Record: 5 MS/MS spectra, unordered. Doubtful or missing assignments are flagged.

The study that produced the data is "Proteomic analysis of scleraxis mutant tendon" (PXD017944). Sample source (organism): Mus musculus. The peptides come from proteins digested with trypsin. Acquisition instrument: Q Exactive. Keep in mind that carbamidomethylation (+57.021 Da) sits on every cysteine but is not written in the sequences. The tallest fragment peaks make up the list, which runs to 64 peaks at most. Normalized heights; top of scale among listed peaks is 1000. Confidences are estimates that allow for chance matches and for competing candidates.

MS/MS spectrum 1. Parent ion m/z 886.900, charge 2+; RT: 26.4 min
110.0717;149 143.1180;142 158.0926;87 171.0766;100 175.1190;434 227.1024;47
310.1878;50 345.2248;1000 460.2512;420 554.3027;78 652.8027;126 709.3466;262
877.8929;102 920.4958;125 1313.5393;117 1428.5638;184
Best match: WTISHFSFCM(ox)DGIR [45%] / W(ox)TISHFSFCMDGIR [5%]
The fragments leave the site open.
Peak annotations for the first candidate: y1 = 175.1190, y3 = 345.2248, y4 = 460.2512, b10 = 1313.5393, b11 = 1428.5638, y1-NH3 = 158.0926, precursor-H2O^2 = 877.8929, imm. H = 110.0717

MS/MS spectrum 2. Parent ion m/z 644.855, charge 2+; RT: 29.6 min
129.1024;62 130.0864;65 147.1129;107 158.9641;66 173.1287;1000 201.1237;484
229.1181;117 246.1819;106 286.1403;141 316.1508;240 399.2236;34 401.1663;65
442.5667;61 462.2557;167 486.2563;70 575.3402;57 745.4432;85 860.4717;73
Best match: SLDLDGIISEVK [99%]
Peak annotations: y1 = 147.1129, y2 = 246.1819, y4 = 462.2557, y5 = 575.3402, y7 = 745.4432, y8 = 860.4717, b2 = 201.1237, b3 = 316.1508, y1-H2O = 129.1024, y1-NH3 = 130.0864, a2 = 173.1287, internal-LD = 229.1181, internal-LDG = 286.1403, internal-LDGI = 399.2236, internal-DLDG = 401.1663

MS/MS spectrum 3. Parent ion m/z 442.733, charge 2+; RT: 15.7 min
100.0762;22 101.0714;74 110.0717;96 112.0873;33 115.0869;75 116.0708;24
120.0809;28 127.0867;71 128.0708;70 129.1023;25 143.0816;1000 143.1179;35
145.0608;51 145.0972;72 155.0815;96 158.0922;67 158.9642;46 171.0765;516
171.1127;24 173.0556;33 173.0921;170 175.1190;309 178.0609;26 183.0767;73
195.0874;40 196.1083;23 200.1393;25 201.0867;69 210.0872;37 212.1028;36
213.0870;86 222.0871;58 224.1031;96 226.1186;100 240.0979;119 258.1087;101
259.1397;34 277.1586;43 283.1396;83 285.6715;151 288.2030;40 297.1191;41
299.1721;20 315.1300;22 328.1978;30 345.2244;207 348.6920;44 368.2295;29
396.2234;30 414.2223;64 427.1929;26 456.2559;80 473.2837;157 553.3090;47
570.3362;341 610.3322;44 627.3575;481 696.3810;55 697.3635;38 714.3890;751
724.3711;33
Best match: QEGPVAQR [60%]
Peak annotations: y1 = 175.1190, y4 = 473.2837, y5 = 570.3362, y5^2 = 285.6715, y6 = 627.3575, b2 = 258.1087, b3 = 315.1300, y1-NH3 = 158.0922, y4-NH3 = 456.2559, y5-NH3 = 553.3090, y5-NH3^2 = 277.1586, y6-NH3 = 610.3322, b2-H2O = 240.0979, b3-H2O = 297.1191, a1 = 101.0714, internal-VAQ = 299.1721, internal-PVAQ = 396.2234, imm. R-NH3 = 112.0873

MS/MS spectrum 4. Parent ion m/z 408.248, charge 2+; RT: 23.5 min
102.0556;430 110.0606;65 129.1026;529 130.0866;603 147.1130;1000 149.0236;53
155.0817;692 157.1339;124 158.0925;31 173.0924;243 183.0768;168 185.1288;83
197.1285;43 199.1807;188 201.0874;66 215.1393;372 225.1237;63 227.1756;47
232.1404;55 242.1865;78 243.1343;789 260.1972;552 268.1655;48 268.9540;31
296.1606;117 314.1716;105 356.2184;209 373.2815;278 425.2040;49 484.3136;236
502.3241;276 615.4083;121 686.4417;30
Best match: EALELLK [90%] / EALELIK [5%]
The sequence fits with Ile and with Leu.
Peak annotations for the first candidate: y1 = 147.1130, y2 = 260.1972, y3 = 373.2815, y4 = 502.3241, y5 = 615.4083, y6 = 686.4417, b2 = 201.0874, b3 = 314.1716, y1-H2O = 129.1026, y1-NH3 = 130.0866, y2-H2O = 242.1865, y4-H2O = 484.3136, b2-H2O = 183.0768, b3-H2O = 296.1606, b4-H2O = 425.2040, a1 = 102.0556, a2 = 173.0924, internal-AL-CO = 157.1339, internal-AL = 185.1288, internal-LL-CO = 199.1807, internal-LE-CO = 215.1393, internal-LE-H2O = 225.1237, internal-LL = 227.1756, internal-LE = 243.1343, internal-LEL = 356.2184

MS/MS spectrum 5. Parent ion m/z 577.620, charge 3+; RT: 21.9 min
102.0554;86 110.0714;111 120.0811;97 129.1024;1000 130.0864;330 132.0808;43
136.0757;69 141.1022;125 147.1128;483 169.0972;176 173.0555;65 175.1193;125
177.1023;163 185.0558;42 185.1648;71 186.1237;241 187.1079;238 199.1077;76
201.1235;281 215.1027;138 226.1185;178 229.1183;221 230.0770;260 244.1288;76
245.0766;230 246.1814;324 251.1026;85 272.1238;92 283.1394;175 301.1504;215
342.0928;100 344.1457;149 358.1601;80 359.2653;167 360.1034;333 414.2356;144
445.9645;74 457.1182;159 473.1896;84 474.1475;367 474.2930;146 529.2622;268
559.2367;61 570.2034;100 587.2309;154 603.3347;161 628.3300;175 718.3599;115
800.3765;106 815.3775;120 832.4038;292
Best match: unknown